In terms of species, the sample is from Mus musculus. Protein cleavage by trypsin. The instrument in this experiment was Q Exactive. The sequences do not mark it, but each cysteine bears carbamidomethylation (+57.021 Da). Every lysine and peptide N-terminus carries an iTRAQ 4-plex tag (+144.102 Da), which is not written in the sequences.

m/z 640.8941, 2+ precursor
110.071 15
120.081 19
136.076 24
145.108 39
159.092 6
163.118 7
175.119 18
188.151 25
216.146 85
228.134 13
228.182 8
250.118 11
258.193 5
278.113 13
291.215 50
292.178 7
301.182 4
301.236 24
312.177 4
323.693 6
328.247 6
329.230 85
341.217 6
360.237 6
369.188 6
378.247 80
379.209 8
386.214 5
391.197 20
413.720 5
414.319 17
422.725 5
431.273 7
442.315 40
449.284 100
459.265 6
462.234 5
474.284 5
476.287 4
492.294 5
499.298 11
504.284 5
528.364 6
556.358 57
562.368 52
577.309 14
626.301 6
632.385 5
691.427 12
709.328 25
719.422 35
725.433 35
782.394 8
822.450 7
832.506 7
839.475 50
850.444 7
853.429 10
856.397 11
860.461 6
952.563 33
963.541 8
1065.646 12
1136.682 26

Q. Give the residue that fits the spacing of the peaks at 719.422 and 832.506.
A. The separation is 113.084, consistent with leucine or isoleucine (L/I) at residue mass 113.084.

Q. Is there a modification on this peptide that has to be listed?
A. No, there is none to report.

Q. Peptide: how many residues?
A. Its length is 9 residues.

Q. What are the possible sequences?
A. AILNYIASK (0.99)

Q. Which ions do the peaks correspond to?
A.
291.215  y(1)
378.247  y(2)
449.284  y(3)
562.368  y(4)
725.433  y(5)
839.475  y(6)
952.563  y(7)
1065.646  y(8)
216.146  b(1)
329.230  b(2)
442.315  b(3)
556.358  b(4)
719.422  b(5)
832.506  b(6)
360.237  y(2)-18
431.273  y(3)-18
822.450  y(6)-17
188.151  a(1)
301.236  a(2)
414.319  a(3)
528.364  a(4)
691.427  a(5)
632.385  precursor-17(2+)
228.134  LN internal
250.118  NY-28 internal
278.113  NY internal
341.217  ILN internal
391.197  LNY internal
462.234  NYIA internal
504.284  ILNY internal
136.076  imm Y
145.108  intact tag

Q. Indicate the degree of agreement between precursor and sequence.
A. The error is -0.6 ppm relative to the theoretical m/z of 640.8945.